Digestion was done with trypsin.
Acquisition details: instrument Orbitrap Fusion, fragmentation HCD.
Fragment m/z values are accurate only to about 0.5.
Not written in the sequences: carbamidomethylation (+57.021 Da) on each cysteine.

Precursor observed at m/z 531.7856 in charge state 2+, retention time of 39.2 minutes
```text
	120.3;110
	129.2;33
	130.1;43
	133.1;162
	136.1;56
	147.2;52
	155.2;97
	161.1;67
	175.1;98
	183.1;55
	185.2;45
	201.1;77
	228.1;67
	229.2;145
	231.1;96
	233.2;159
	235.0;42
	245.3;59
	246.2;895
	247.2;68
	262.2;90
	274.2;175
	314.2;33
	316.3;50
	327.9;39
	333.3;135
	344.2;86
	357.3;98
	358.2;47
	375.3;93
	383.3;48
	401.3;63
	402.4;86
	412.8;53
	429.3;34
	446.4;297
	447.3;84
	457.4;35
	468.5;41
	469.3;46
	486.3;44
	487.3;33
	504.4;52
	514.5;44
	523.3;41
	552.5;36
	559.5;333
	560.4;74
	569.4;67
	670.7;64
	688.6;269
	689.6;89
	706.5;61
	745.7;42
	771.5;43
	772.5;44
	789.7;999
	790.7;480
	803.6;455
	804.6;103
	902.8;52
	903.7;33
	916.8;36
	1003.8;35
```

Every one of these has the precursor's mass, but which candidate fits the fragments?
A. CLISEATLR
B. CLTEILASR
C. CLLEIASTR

The answer is B, CLTEILASR.

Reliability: confident, 99%
Peaks accounted for:
175.1,y1
262.2,y2
333.3,y3
446.4,y4
559.5,y5
688.6,y6
789.7,y7
274.2,b2
375.3,b3
504.4,b4
316.3,y3-NH3
429.3,y4-NH3
771.5,y7-H2O
772.5,y7-NH3
357.3,b3-H2O
486.3,b4-H2O
133.1,a1
246.2,a2
447.3,y4 13C
560.4,y5 13C
689.6,y6 13C
790.7,y7 13C